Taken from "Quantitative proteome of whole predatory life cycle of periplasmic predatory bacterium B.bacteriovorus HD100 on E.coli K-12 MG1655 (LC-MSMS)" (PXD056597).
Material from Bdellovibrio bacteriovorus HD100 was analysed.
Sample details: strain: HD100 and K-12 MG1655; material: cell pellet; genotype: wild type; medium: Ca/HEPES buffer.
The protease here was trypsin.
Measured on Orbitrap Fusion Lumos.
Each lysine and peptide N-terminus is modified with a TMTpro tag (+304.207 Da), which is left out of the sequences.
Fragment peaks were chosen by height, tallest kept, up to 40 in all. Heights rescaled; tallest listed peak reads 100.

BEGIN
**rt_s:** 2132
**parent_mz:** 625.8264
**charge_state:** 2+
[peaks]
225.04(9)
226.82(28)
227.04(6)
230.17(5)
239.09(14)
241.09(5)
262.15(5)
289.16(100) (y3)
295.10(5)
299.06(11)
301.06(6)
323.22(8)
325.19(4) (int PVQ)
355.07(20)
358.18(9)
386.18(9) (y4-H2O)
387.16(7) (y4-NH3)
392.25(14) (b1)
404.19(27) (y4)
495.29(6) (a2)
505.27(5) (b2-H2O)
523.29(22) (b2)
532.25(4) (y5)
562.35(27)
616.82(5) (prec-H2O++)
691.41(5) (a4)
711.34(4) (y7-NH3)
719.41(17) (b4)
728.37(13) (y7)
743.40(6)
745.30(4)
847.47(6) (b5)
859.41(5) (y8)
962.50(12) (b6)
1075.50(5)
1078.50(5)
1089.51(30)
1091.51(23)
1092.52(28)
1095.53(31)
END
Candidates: {"SMPVQDGGR": "99%"}
Monoisotopic mass: 1249.6410 Da
Mass error: -2.2 ppm
Intensity explained: 48%
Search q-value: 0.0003
Protein: Probable cytochrome C-type biogenesis protein (Bd1606, Q6MMM1)
Species: Bdellovibrio bacteriovorus